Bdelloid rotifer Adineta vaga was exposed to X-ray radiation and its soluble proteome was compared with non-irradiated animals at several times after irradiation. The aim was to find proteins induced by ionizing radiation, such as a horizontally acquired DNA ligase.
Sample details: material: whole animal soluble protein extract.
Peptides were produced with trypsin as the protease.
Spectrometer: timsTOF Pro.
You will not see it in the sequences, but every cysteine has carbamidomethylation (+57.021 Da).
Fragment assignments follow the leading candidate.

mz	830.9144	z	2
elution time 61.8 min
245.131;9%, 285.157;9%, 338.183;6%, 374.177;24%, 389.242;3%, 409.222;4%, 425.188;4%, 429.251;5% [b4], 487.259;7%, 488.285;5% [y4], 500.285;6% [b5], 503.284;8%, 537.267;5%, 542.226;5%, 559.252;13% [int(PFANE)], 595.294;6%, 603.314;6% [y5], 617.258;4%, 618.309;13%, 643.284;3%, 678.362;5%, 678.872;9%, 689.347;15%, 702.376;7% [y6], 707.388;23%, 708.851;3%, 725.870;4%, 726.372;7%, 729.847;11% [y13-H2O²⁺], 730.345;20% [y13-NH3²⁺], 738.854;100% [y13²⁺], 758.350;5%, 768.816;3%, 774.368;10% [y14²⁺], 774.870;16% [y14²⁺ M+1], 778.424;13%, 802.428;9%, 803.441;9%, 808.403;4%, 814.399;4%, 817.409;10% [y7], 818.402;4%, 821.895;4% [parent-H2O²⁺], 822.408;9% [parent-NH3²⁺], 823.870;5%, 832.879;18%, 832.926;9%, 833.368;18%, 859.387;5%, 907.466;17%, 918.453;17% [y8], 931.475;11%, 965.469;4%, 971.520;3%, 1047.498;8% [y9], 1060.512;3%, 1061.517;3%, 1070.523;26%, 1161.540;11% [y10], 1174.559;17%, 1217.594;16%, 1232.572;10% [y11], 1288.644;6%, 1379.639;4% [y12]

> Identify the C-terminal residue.
The residue is arginine (R).

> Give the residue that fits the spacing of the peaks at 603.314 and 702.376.
The residue mass of valine (V) is 99.068, which matches the gap of 99.062.

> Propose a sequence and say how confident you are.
{"LAPFANETDVDEALR": "99%"}